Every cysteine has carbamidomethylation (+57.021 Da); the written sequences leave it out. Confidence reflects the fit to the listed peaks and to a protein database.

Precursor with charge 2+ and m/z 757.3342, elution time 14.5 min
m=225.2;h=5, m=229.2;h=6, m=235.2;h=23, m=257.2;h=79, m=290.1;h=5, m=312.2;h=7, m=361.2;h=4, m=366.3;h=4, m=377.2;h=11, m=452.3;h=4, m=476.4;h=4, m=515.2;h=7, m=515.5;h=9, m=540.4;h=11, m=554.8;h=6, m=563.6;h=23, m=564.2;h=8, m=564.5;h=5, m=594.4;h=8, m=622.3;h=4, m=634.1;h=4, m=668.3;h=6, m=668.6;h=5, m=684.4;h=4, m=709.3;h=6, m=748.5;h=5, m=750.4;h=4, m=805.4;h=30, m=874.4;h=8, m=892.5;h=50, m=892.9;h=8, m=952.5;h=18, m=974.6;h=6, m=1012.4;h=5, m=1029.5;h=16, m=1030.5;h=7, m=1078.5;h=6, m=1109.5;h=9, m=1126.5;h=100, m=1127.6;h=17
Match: AGQMPHSHQYSDR (0.99)
Modifications: none; Mass error: +0.7 ppm; Bonds covered: 9 of 12; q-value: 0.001; Protein match: Dual specificity tyrosine-phosphorylation-regulated kinase 1A (DYRK1A, Q13627); Location: 31-43; Organism: Homo sapiens; Termini: one end was not made by the enzyme
Ion assignments: a3+ at 229.2, b3+ at 257.2, y2+ at 290.1, y3+ at 377.2, y8++ at 515.5, y4+ at 540.4, y9-H2O++ at 554.8, y9++ at 563.6, a6+ at 594.4, b6+ at 622.3, y5+ at 668.3, y11-H2O++ at 684.4, b7+ at 709.3, prec-H2O++ at 748.5, y6+ at 805.4, y7-H2O+ at 874.4, y7+ at 892.5, b9+ at 974.6, y8-NH3+ at 1012.4, y8+ at 1029.5, y8+ 13C at 1030.5, y9-NH3+ or a10+ at 1109.5, y9+ at 1126.5, y9+ 13C at 1127.6

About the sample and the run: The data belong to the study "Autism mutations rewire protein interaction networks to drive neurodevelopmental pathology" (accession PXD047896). Taxon: Homo sapiens. Conditions of this sample: method: Orbitrap Fusion Lumos, label-free. Enzyme: trypsin. Dissociation method: HCD. Fragment m/z values are accurate only to about 0.5.